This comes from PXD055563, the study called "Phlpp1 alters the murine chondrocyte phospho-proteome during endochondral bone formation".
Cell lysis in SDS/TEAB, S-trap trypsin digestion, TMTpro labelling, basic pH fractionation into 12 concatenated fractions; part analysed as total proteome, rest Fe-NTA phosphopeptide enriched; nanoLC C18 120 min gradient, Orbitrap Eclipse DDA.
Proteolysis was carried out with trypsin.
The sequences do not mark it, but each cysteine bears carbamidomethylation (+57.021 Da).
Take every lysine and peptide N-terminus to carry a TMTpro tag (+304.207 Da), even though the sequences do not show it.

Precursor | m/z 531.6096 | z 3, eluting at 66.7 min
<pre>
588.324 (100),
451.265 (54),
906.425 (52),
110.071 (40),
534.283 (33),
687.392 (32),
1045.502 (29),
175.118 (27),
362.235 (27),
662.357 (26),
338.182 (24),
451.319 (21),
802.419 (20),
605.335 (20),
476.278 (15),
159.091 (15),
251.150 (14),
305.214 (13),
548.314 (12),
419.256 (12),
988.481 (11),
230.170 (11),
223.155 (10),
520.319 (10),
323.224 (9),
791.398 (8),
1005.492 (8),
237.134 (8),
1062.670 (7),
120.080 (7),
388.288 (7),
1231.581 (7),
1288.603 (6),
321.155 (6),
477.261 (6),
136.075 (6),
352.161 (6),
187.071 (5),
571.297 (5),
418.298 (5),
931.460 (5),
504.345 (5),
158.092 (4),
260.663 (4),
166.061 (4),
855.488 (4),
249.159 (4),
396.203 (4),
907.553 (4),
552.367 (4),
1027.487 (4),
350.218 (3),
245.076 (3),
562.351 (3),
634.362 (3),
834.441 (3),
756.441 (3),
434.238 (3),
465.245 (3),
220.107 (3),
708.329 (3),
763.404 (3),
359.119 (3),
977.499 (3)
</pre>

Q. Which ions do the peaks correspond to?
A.
* 110.071 = H immonium
* 136.075 = Y immonium
* 158.092 = y1-17
* 159.091 = W immonium
* 175.118 = y1
* 187.071 = internal GE
* 223.155 = internal HL-28
* 237.134 = internal VH
* 245.076 = internal ED
* 251.150 = internal HL
* 305.214 = intact tag
* 321.155 = y2-17
* 338.182 = y2
* 350.218 = internal VHL
* 352.161 = internal DVH
* 359.119 = internal GGED
* 362.235 = b1
* 434.238 = y3-17
* 451.265 = y3
* 465.245 = internal DVHL
* 520.319 = a2
* 548.314 = b2
* 571.297 = y4-17
* 588.324 = y4
* 605.335 = b3
* 634.362 = a4
* 662.357 = b4
* 687.392 = y5
* 763.404 = a5
* 791.398 = b5
* 802.419 = y6
* 906.425 = b6
* 931.460 = y7
* 977.499 = a7
* 988.481 = y8
* 1005.492 = b7
* 1027.487 = y9-18
* 1045.502 = y9
* 1231.581 = y10

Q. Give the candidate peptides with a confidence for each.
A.
1) GWGGEDVHLYR | very high, 99%

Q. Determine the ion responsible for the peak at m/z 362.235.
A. Assignment for m/z 362.235: b1, i.e. the first residue (G), charge 1+.